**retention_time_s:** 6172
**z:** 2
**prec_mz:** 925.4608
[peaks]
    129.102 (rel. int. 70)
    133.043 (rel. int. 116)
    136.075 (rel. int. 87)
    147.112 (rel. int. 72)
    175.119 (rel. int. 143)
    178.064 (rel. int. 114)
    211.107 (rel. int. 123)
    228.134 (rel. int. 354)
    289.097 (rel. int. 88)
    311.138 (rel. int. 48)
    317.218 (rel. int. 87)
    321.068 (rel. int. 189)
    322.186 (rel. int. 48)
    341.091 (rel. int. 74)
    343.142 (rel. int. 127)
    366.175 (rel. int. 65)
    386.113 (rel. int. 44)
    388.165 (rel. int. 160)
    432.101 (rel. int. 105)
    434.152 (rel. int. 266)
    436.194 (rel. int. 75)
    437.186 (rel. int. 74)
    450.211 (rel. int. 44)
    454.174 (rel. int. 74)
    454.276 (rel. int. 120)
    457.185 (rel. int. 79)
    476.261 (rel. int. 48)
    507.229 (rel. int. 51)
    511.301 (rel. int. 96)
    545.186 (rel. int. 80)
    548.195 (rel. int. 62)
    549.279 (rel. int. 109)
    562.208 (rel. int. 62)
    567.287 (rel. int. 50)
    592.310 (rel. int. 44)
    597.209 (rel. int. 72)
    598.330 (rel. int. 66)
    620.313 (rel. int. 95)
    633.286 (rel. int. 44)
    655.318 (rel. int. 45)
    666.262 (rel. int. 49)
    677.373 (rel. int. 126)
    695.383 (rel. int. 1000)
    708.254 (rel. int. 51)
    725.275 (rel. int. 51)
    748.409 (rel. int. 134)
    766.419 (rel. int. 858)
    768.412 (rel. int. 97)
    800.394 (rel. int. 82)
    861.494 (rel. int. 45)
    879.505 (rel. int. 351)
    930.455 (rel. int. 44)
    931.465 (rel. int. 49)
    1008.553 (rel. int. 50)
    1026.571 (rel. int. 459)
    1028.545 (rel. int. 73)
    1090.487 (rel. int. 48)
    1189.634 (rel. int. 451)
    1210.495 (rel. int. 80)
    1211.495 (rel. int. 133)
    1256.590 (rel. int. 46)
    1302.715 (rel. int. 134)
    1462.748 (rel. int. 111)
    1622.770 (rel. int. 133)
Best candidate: VQC(cam)C(cam)LYFIAPSGHGLK
Estimated probability: 99%
Close rivals: none found
Mods: carbamidomethylation on C3 and carbamidomethylation on C4
Monoisotopic mass: 1848.9015 Da
Share of listed intensity explained: 73%
Cleavages seen: 13 of 15
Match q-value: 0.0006
Protein match: Septin-7 (Septin7, O55131)
Stretches of unproven order: V1-Q2, G14-L15
Ion assignments: {"y1 +K": 147.112, "y3 +GL": 317.218, "y4 +H": 454.276, "y5 +G": 511.301, "y6 +S": 598.330, "y7 +P": 695.383, "y8 +A": 766.419, "y9 +I": 879.505, "y10 +F": 1026.571, "y11 +Y": 1189.634, "y12 +L": 1302.715, "y13 +C(cam)": 1462.748, "y14 +C(cam)": 1622.770, "b2 +VQ": 228.134, "b3 +C(cam)": 388.165, "b4 +C(cam)": 548.195, "y1-H2O": 129.102, "y7-H2O": 677.373, "y8-H2O": 748.409, "y9-H2O": 861.494, "y10-H2O": 1008.553, "b2-NH3": 211.107, "int QC(cam)": 289.097, "int YF": 311.138, "int C(cam)C(cam)": 321.068, "int C(cam)C(cam)L": 434.152, "int PSGHG": 436.194, "int C(cam)LY": 437.186, "int PSGHGL": 549.279, "int QC(cam)C(cam)L": 562.208, "immonium C(cam)": 133.043, "immonium Y": 136.075}

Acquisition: Sample: Mus musculus. Sample details: genotype: wild type. Peptides were produced with trypsin as the protease. Setup: Q Exactive Plus, HCD.